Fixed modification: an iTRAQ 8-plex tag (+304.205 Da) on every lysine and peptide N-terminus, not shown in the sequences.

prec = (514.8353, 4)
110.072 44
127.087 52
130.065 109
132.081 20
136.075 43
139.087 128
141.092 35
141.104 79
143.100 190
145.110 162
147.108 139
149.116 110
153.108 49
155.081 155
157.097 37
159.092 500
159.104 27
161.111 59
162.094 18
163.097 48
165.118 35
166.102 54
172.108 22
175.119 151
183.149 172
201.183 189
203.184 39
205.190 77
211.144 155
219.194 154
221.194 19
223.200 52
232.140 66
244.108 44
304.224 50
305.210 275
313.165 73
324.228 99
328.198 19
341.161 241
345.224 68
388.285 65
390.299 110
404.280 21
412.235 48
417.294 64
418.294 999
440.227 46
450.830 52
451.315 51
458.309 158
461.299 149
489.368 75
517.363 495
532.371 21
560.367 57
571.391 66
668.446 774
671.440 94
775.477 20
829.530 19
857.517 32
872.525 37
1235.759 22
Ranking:
1. LVPGWVKPIIIGR - 0.99
Modifications: only the fixed ones
Error: -3.0 ppm
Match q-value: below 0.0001
Protein: Isocitrate dehydrogenase [NADP] (A0A3Q1FSA6)
Protein positions: 182-194
Protein's organism: Acanthochromis polyacanthus
Peak assignments: 127.087 [PG-CO internal]; 155.081 [PG internal]; 159.092 [imm W]; 175.119 [y1]; 183.149 [PI-CO internal]; 211.144 [PI internal]; 232.140 [y2]; 244.108 [GW internal]; 305.210 [tag ion]; 324.228 [PII internal]; 328.198 [y3-NH3]; 341.161 [PGW internal]; 345.224 [y3]; 390.299 [a1]; 418.294 [b1]; 440.227 [VPGW internal]; 458.309 [y4]; 489.368 [a2]; 517.363 [b2]; 571.391 [y5]; 668.446 [y6]; 671.440 [b4]; 775.477 [GWVK internal]; 857.517 [b5]; 872.525 [PGWVK internal]

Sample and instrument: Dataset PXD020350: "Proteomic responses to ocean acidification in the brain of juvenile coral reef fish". Derived from Acanthochromis polyacanthus. Experimental condition: material: whole brain; time: juvenile, 5 weeks old; extract: protein, tryptic peptides, SCX fractionated; mixed channels: control and elevated CO2 (short-term, long-term, inter-generational) for sensitive and tolerant parental phenotypes. Protein digestion was performed with trypsin. Spectra from Q Exactive HF.